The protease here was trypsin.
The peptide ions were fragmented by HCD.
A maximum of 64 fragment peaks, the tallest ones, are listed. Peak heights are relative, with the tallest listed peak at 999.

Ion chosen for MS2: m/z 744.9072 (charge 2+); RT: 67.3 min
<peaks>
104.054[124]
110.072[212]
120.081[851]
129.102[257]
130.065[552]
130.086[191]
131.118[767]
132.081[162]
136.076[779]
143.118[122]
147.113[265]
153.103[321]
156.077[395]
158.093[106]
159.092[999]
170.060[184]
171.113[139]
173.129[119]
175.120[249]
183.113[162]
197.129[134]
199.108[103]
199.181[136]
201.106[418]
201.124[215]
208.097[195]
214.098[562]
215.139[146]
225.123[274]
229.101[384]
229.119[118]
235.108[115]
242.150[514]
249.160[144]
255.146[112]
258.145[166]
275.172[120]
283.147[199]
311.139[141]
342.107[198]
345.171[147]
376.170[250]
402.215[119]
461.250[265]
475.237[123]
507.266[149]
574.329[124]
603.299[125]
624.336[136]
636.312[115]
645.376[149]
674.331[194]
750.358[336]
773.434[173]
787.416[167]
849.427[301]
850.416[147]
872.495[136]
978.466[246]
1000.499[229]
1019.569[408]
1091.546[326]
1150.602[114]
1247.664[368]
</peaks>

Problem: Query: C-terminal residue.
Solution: K (lysine).

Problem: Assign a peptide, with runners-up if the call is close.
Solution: LQPMFVQALWQK (99%)

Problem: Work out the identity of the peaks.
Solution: y1 at 147.113, y2 at 275.172, y3 at 461.250, y4 at 574.329, y5 at 645.376, y6 at 773.434, y7 at 872.495, y8 at 1019.569, y9 at 1150.602, y10 at 1247.664, y10^2 at 624.336, b2 at 242.150, y1-H2O at 129.102, y1-NH3 at 130.086, y2-NH3 at 258.145, b2-NH3 at 225.123, int(PMF) at 376.170, int(PMFV) at 475.237, int(PMFVQ) at 603.299, int(PMFVQA) at 674.331, imm M at 104.054, imm F at 120.081, imm W at 159.092
Likely also present: WNTENQLGTVIEVNEQFGR [z=3] - y1 at 175.120, y4 at 507.266, y5 at 636.312, y6 at 750.358, y7 at 849.427, y8 at 978.466, y9 at 1091.546